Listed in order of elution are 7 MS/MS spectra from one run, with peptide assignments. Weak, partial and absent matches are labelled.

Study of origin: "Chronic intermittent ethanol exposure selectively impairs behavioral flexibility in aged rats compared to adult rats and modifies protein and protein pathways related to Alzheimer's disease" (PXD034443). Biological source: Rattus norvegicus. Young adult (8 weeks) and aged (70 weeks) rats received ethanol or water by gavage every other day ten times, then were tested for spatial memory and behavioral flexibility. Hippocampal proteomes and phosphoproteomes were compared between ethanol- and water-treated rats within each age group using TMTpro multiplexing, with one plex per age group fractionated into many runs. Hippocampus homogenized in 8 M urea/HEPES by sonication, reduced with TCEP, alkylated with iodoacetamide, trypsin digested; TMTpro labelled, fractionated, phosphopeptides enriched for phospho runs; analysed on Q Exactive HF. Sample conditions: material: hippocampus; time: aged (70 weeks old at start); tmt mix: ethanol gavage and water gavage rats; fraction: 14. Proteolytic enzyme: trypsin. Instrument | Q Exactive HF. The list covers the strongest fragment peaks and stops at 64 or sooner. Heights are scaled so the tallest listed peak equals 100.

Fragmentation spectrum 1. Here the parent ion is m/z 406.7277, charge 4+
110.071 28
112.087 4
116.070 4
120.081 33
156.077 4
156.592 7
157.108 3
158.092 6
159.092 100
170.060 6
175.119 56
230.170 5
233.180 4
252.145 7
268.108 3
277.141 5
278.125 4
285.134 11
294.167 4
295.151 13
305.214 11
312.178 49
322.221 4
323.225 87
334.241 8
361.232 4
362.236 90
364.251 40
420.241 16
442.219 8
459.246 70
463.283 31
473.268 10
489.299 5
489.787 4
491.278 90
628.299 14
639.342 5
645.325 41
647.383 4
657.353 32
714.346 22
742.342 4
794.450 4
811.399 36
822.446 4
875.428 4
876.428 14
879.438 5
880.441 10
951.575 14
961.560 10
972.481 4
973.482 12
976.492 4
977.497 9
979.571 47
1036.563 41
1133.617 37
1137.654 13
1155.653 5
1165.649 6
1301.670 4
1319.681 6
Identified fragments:
- 175.119: y1 +R
- 1036.563: y11
- 1133.617: y12 +P
- 362.236: b1 +(tmtpro)-G
- 491.278: b2 +E
- 157.108: y1-H2O
- 158.092: y1-NH3
- 473.268: b2-H2O
- 334.241: a1
- 463.283: a2
- 112.087: R-NH3 immonium
- 305.214: intact tag
Peptide candidates: {"(tmtpro)-GEPGSRGPVGPPGR": 0.15, "(tmtpro)-DK(tmtpro)ANM(ox)QHR": 0.10, "other": 0.75}
Another sequence also explains some of the peaks.

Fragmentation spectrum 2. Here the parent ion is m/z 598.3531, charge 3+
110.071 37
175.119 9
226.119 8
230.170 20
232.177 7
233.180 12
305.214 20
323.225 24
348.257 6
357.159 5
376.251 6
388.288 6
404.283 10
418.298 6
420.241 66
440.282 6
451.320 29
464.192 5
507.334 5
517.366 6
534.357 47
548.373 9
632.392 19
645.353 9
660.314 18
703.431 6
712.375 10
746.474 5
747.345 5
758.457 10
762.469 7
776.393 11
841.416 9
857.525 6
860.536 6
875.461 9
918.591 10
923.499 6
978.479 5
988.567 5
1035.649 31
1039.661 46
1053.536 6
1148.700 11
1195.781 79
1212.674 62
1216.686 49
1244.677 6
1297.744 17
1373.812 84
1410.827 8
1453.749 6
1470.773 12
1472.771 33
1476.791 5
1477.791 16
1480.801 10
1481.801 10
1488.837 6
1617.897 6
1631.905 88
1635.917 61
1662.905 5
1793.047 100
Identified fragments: nothing assigned
Peptide candidates: no peptide assigned

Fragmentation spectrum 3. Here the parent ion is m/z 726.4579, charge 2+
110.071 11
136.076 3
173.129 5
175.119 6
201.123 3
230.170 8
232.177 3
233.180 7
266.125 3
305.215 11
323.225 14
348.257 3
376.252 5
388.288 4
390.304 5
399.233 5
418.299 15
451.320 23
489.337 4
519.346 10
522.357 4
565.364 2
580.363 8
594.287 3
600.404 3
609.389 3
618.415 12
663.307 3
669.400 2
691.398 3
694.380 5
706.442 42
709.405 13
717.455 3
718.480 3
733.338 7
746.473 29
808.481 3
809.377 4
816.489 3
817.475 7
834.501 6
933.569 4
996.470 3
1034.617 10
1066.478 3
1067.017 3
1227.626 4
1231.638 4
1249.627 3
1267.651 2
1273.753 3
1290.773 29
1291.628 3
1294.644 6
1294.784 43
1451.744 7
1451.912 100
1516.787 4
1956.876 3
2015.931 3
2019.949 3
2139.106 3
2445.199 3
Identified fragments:
- 451.320: y1 +K(tmtpro)
- 522.357: y2 +A
- 609.389: y3 +S
- 706.442: y4 +P
- 834.501: y5 +Q
- 933.569: y6 +V
- 1034.617: y7 +T
- 418.299: b1 +(tmtpro)-L
- 519.346: b2 +T
- 618.415: b3 +V
- 746.473: b4 +Q
- 816.489: y5-H2O
- 817.475: y5-NH3
- 600.404: b3-H2O
- 390.304: a1
- 718.480: a4
- 717.455: precursor-H2O 2+
- 1451.912: precursor
- 305.215: intact tag
Peptide candidates: {"(tmtpro)-LTVQPSAK(tmtpro)": 0.99}

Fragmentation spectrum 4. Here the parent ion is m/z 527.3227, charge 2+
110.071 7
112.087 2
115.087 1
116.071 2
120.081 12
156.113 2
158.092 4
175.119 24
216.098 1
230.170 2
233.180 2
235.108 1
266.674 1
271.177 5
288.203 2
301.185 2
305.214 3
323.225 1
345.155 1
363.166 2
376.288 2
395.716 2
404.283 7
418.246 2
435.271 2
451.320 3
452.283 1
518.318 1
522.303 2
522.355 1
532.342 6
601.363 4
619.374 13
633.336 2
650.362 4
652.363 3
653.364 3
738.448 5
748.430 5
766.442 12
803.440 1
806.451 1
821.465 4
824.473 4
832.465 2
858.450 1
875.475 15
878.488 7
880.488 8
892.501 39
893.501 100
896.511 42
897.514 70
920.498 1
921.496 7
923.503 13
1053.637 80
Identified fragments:
- 175.119: y1 +R
- 288.203: y2 +L
- 435.271: y3 +F
- 522.303: y4 +S
- 532.342: b3 +(tmtpro)-GLG
- 619.374: b4 +S
- 766.442: b5 +F
- 158.092: y1-NH3
- 271.177: y2-NH3
- 418.246: y3-NH3
- 601.363: b4-H2O
- 748.430: b5-H2O
- 738.448: a5
- 518.318: precursor-H2O 2+
- 1053.637: precursor
- 112.087: R-NH3 immonium
- 120.081: F immonium
- 305.214: intact tag
Peptide candidates: {"(tmtpro)-GLGSFLR": 0.60, "other": 0.40}

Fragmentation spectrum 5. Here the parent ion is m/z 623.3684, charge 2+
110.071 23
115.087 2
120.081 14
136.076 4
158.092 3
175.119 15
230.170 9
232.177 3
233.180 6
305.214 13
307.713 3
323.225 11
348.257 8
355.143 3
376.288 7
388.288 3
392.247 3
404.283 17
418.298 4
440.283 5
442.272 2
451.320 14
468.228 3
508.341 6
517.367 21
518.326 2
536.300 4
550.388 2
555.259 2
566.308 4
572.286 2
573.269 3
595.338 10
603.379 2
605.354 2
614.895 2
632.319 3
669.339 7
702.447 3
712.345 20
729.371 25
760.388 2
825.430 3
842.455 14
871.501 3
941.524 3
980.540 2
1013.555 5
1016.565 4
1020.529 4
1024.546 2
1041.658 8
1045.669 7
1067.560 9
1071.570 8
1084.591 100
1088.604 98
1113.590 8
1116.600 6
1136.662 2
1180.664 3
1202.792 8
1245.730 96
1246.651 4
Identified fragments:
- 175.119: y1 +R
- 632.319: y5
- 729.371: y6 +P
- 842.455: y7 +L
- 404.283: b1 +(tmtpro)-V
- 517.367: b2 +L
- 871.501: b5 +PPC(cam)
- 158.092: y1-NH3
- 712.345: y6-NH3
- 825.430: y7-NH3
- 376.288: a1
- 1245.730: precursor
- 305.214: intact tag
Peptide candidates: {"(tmtpro)-VLPPC(cam)LSR": 0.85, "other": 0.15}

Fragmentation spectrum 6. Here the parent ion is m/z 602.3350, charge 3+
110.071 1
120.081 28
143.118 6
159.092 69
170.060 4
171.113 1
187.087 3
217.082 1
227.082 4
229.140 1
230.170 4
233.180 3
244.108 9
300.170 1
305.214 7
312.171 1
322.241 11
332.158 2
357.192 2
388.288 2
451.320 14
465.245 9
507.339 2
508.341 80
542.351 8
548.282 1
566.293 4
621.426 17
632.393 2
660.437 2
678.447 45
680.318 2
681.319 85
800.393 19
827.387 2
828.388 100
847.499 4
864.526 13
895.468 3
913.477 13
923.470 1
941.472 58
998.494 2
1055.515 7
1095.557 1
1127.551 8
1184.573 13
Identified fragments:
- 451.320: y1 +K(tmtpro)
- 508.341: y2 +G
- 621.426: y3 +L
- 678.447: y4 +G
- 864.526: y6 +GE
- 941.472: b5
- 998.494: b6 +G
- 1127.551: b7 +E
- 1184.573: b8 +G
- 660.437: y4-H2O
- 847.499: y6-NH3
- 923.470: b5-H2O
- 143.118: internal GL-CO
- 171.113: internal GL
- 120.081: F immonium
- 305.214: intact tag
Peptide candidates: {"(tmtpro)-M(ox)GFREGEGLGK(tmtpro)": 0.70, "other": 0.30}

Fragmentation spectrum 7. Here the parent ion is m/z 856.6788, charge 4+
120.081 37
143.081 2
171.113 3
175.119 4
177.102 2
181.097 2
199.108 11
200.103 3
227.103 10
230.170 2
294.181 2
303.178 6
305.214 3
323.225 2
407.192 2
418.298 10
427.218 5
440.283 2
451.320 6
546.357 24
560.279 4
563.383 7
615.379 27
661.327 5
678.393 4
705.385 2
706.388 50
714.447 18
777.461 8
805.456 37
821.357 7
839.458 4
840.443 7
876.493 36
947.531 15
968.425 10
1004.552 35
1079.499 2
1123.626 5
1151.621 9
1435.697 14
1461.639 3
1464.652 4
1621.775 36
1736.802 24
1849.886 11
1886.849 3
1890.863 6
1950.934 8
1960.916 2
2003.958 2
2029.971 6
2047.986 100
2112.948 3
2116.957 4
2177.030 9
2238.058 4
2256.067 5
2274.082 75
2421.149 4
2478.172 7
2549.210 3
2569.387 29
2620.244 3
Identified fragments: nothing assigned
Peptide candidates: no peptide assigned